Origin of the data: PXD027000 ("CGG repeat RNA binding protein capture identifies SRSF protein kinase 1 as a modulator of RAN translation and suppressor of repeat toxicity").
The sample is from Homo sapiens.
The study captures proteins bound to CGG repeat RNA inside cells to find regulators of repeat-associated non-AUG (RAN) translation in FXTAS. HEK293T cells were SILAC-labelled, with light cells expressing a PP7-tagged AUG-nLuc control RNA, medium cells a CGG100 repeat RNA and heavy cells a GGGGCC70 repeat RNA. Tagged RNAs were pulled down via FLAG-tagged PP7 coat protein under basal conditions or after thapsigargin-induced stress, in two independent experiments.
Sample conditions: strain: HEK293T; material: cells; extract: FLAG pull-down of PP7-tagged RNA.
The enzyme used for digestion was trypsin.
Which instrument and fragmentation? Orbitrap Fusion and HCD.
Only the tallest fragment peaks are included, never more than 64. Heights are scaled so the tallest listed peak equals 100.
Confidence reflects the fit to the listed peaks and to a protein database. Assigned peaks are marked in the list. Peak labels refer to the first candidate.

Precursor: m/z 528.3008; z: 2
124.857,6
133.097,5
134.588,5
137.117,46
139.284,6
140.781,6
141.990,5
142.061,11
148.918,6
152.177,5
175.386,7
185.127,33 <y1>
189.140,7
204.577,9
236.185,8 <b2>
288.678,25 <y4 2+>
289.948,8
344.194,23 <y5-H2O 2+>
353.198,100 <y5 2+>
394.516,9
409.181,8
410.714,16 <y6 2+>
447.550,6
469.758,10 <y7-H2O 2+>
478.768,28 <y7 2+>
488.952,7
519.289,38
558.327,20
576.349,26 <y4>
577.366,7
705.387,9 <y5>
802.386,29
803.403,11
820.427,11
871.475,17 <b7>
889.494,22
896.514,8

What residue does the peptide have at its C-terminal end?
Arginine (R).

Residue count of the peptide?
A total of 8 residues.

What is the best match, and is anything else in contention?
VK(+8)DEPQR(+10)R(+10)
Certainty: almost certain

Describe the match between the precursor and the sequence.
Taking 528.3012 as the calculated m/z, the error equals -0.7 ppm.